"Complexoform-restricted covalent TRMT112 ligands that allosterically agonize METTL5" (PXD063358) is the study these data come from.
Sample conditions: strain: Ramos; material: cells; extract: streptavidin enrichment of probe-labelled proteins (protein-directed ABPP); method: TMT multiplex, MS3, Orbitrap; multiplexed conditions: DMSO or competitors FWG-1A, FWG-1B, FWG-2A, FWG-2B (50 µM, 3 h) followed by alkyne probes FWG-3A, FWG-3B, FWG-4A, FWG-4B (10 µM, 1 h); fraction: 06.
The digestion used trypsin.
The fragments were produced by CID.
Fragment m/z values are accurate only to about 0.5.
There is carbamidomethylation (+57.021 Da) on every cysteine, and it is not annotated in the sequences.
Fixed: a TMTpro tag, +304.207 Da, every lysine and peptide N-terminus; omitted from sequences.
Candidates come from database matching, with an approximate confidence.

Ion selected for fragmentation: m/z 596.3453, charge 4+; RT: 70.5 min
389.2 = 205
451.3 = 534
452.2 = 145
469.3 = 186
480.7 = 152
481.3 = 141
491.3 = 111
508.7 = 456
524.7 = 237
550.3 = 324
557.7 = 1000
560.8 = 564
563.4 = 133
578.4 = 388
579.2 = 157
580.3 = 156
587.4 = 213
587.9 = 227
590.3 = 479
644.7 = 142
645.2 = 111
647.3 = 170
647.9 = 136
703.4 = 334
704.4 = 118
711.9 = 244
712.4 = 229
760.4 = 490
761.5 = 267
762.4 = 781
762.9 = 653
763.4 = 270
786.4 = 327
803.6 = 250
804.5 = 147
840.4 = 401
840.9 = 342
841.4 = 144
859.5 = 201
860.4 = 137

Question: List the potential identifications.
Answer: EGVIGVTEEQVHHIVK, firm

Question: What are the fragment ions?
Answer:
m/z 451.3: y1 +K
m/z 550.3: y2 +V
m/z 647.3: y8^2
m/z 711.9: y9^2 +E
m/z 762.4: y10^2 +T
m/z 508.7: y10^3
m/z 840.4: y12^2 +GV
m/z 560.8: y12^3
m/z 491.3: b2 +EG
m/z 590.3: b3 +V
m/z 703.4: b4 +I
m/z 760.4: b5 +G
m/z 859.5: b6 +V
m/z 452.2: y1+i
m/z 704.4: b4+i
m/z 761.5: b5+i

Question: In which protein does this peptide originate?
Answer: SUN domain-containing protein 2 (SUN2, Q9UH99), residues 518 to 533.

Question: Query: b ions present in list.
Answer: b2, b3, b4, b5 and b6.